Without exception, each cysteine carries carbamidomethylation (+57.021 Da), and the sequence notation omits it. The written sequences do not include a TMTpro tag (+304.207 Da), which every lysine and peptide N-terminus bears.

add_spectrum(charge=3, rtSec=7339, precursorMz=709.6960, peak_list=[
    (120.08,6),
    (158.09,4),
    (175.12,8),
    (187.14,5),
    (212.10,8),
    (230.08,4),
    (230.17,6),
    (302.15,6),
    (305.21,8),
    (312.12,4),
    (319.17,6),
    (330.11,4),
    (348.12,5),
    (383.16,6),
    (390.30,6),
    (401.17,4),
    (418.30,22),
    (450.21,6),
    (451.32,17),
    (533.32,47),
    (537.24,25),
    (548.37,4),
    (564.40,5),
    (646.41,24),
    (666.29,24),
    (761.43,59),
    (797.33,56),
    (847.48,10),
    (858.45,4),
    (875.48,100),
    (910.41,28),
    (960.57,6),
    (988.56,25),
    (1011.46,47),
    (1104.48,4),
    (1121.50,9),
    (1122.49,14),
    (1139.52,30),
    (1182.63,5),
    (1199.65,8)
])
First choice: IDLDNIQTIMESMGSR, probability 0.99
Elemental formula: C82[13C]7H152N22[15N]2O31S2; Theoretical neutral mass: 2126.0672 Da; Intensity explained: 89%; Backbone bonds with an ion: 14 of 15; Measured neutral mass: 2126.066 Da; Residues the ladder does not order: G14-S15
Identified fragments: y1 at 175.12, y3 at 319.17, y4 at 450.21, y5 at 537.24, y6 at 666.29, y7 at 797.33, y8 at 910.41, y9 at 1011.46, y10 at 1139.52, b1 at 418.30, b2 at 533.32, b3 at 646.41, b4 at 761.43, b5 at 875.48, b6 at 988.56, y1-NH3 at 158.09, y3-NH3 at 302.15, y10-H2O at 1121.50, y10-NH3 at 1122.49, b5-NH3 at 858.45, b8-H2O at 1199.65, a1 at 390.30, a5 at 847.48, a6 at 960.57, DN internal at 230.08, MES-H2O internal at 330.11, MES internal at 348.12, cleaved tag at 305.21

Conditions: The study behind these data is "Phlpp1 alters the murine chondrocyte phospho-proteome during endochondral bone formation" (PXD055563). The sample material stems from Mus musculus. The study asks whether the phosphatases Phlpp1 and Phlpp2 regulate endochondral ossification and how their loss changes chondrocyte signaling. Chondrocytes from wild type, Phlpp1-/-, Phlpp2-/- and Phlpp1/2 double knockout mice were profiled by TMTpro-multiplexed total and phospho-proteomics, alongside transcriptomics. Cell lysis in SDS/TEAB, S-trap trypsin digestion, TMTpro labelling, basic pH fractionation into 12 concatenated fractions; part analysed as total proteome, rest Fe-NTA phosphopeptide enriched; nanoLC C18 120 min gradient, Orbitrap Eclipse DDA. Sample conditions: material: chondrocytes; extract: total protein (unenriched); fraction: 11. Proteins were subjected to digestion with trypsin.